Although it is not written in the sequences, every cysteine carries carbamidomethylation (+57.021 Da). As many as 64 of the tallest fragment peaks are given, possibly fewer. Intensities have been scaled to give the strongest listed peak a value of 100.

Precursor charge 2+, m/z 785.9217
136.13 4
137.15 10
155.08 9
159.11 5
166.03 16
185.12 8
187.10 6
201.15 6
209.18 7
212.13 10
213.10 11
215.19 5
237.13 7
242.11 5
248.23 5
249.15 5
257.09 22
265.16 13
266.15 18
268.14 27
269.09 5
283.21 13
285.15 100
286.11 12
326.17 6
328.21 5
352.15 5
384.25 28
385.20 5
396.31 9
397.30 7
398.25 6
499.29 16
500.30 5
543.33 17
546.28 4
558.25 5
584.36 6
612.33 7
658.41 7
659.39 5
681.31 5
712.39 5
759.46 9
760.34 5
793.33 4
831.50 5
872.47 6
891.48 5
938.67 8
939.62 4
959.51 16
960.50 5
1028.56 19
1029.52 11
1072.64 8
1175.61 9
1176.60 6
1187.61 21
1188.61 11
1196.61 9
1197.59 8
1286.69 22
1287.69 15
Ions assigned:
285.15 → b2
384.25 → b3
268.14 → b2-NH3
1286.69 → y11
257.09 → a2
1187.61 → y10
1028.56 → b9
266.15 → y2-NH3
543.33 → y4
499.29 → b4
959.51 → y8
1287.69 → y11 M+1
265.16 → y2-H2O
283.21 → y2
1029.52 → b9 M+1
1188.61 → y10 M+1
137.15 → y1-H2O
759.46 → y6
155.08 → y1
1175.61 → b10
396.31 → y3
1072.64 → y9
658.41 → y5
612.33 → b5
872.47 → y7
1176.60 → b10 M+1
584.36 → a5
385.20 → b3 M+1
712.39 → y12(2+)
960.50 → y8 M+1
681.31 → b6-H2O
760.34 → y6 M+1
500.30 → b4 M+1
Best match: FHVDISLTDFIQK[Label:13C(6)15N(2)]
How sure: confident, 99%
Modifications: a heavy SILAC label on K13; Monoisotopic mass: 1569.8282 Da; Error: +0.4 ppm; Intensity explained: 71%; Bond coverage: 12 of 12; Taxon: Homo sapiens; Neutral mass: 1569.829 Da

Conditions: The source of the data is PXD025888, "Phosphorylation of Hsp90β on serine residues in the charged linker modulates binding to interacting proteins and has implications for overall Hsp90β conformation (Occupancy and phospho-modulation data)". Taxonomy: Homo sapiens. Spectra from Orbitrap Fusion. MS2 resolution: low (0.5 m/z tolerance).